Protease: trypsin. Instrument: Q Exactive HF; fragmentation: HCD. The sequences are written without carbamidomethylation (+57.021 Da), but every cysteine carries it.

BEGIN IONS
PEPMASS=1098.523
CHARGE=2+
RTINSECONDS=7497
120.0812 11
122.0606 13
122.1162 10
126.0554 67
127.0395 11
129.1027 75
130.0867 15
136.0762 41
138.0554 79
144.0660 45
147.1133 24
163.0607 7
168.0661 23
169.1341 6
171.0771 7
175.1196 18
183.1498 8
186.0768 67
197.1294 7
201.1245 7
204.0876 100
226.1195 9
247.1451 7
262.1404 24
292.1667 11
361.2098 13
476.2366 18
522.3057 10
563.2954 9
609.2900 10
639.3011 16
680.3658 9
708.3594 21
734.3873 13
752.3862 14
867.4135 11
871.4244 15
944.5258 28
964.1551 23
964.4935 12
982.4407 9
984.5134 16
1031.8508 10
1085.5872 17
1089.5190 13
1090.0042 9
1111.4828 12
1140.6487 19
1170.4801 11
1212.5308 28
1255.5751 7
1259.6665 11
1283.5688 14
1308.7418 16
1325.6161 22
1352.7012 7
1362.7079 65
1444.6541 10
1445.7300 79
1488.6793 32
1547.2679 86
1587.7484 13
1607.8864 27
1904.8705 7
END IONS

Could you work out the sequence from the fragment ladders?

With a charge of 2+, the precursor at m/z 1098.523 amounts to 2195.031 Da as a neutral molecule.

The y series goes from the C-terminus, and its starting value is water plus a proton (19.018):
y1 147.1133: +128.0955 = K
y2 262.1404: +115.0271 = D
y3 361.2098: +99.0694 = V
y4 476.2366: +115.0268 = D
y5 639.3011: +163.0645 = Y
y6 752.3862: +113.0851 = L/I
y7 867.4135: +115.0273 = D
y8 982.4407: +115.0272 = D
y9 1111.4828: +129.0421 = E
y10 1212.5308: +101.0480 = T
y11 1325.6161: +113.0853 = L/I
y12 1488.6793: +163.0632 = Y
y13 1587.7484: +99.0691 = V
y(n) 1904.8705: +317.1221 = a gap (could be M + W, in either order)
Gap between the last y ion and the whole peptide (MH+): 291.17 = a gap (could be K + Y, in either order)

In the b series, reading runs from the N-terminus and begins at a proton (1.007):
b2 292.1667: +291.1594 = a gap (could be K + Y, in either order)
b(n) 609.2900: +317.1233 = a gap (could be M + W, in either order)
b(n) 708.3594: +99.0694 = V
b(n) 871.4244: +163.0650 = Y
b(n) 984.5134: +113.0890 = L/I
b(n) 1444.6541: +460.1407 = unidentified residues

What the steps support is (291.1594 Da)(317.1233 Da)VYLTEDDLYDVDK; they leave the rest open. Any L could be I.

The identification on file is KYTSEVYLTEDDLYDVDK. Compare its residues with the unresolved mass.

The gap of 291.1594 is KY, calculated 291.158.
The gap of 317.1233 is TSE, calculated 317.122.
The peptide's calculated mass is 2195.016 Da.

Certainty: almost certain
Peak labels: y1-H2O at 129.1027, y1-NH3 at 130.0867, Imm-Y at 136.0762, y1 at 147.1133, y2 at 262.1404, b2 at 292.1667, y3 at 361.2098, y4 at 476.2366, b5 at 609.2900, y5 at 639.3011, a6 at 680.3658, b6 at 708.3594, y6 at 752.3862, y7 at 867.4135, b7 at 871.4244, y8 at 982.4407, b8 at 984.5134, precursor-H2O++ at 1089.5190, precursor-NH3++ at 1090.0042, y9 at 1111.4828, y10 at 1212.5308, y11 at 1325.6161, b12 at 1444.6541, y12 at 1488.6793, y13 at 1587.7484, y16 at 1904.8705